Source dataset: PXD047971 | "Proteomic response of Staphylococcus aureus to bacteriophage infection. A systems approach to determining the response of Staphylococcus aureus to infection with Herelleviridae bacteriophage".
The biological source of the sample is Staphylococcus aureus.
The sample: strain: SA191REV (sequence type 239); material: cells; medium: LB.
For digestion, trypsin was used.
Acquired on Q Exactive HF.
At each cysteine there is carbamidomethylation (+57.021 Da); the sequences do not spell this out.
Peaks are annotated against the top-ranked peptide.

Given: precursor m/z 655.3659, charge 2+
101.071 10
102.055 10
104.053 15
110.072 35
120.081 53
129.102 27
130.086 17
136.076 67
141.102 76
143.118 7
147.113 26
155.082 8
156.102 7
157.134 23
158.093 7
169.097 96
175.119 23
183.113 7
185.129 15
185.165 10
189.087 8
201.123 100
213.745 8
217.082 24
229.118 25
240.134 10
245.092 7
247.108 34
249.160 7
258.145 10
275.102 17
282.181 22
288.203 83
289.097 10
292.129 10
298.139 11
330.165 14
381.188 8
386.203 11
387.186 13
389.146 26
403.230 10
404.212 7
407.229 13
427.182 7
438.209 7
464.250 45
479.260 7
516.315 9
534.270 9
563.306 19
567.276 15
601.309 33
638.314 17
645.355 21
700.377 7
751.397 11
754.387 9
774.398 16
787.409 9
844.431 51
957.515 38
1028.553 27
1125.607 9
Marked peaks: {"147.113": "y1", "407.229": "y3", "464.250": "y4", "601.309": "y5", "700.377": "y6", "787.409": "y7", "844.431": "y8", "957.515": "y9", "479.260": "y9++", "1028.553": "y10", "1125.607": "y11", "563.306": "y11++", "185.129": "b2", "282.181": "b3", "129.102": "y1-H2O", "130.086": "y1-NH3", "157.134": "a2", "240.134": "internal-APA", "258.145": "internal-LGS", "381.188": "internal-GSVH", "110.072": "imm. H", "136.076": "imm. Y"}
Possible identities:
#1 LAPALGSVHGPYK - 99%
Modifications: none
Formula: C61H96N16O16
Error: -1.4 ppm
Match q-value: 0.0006
Protein: Fructose-bisphosphate aldolase (fba, P67477)
Location: 173-185
Neutral mass: 1308.717 Da
Termini: one end was not made by the enzyme
Residues the ladder does not order: L1-A2, P11-Y12